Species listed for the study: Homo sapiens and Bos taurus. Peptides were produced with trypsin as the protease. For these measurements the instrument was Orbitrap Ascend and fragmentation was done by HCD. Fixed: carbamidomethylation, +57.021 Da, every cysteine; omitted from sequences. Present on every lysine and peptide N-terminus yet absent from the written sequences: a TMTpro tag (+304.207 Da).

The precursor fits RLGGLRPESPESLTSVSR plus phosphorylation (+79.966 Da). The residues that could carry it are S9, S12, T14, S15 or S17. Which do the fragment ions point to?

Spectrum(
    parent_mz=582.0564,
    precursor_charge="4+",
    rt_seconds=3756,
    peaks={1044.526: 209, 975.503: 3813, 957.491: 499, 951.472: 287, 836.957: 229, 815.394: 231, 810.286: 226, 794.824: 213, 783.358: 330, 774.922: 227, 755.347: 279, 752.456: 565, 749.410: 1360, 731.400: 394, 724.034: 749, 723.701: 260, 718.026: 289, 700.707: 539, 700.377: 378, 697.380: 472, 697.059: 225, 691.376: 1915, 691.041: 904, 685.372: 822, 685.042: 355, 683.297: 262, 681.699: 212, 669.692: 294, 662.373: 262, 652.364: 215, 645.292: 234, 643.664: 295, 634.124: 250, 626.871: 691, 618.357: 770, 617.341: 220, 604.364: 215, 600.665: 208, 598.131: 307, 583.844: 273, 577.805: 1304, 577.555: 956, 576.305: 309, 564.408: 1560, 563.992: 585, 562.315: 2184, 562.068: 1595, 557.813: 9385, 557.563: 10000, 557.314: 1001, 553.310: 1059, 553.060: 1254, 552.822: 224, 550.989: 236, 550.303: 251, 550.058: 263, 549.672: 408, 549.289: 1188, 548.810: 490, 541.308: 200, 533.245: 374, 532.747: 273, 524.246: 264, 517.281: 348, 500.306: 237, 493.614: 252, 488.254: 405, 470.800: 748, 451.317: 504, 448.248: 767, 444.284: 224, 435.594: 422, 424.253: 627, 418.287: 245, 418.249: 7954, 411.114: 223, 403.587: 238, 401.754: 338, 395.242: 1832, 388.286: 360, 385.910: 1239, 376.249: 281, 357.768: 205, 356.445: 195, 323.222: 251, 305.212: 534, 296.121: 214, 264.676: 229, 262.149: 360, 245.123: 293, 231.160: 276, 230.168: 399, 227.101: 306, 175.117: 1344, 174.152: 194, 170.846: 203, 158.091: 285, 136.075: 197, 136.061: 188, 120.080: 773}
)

The modification must be on S9, not on S12, to fit y9++ at 488.254, y7+ at 749.410 and y9+ at 975.503. The ion evidence from y5+ at 549.289, y7+ at 749.410 and y9+ at 975.503 matches a modified S9 and not a modification on T14. S9 fits y5+ at 549.289, y7+ at 749.410 and y9+ at 975.503; the alternative, S15, fails to. It is on S9, making the peptide RLGGLRPES(+79.97)PESLTSVSR.

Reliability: 0.99
What each peak is:
* 175.117 = y1+
* 262.149 = y2+
* 448.248 = y4+
* 549.289 = y5+
* 662.373 = y6+
* 749.410 = y7+
* 975.503 = y9+
* 488.254 = y9++
* 231.160 = b1++
* 395.242 = b8+++
* 158.091 = y1-NH3+
* 245.123 = y2-NH3+
* 731.400 = y7-H2O+
* 957.491 = y9-H2O+
* 1044.526 = y10-H3PO4+
* 470.800 = b6-NH3++
* 583.844 = b8-NH3++
* 626.871 = b9-H3PO4++
* 557.563 = p-H3PO4++++
* 577.555 = p-H2O++++
* 577.805 = p-NH3++++
* 305.212 = intact tag
* 557.813 = p-H3PO4++++ isotope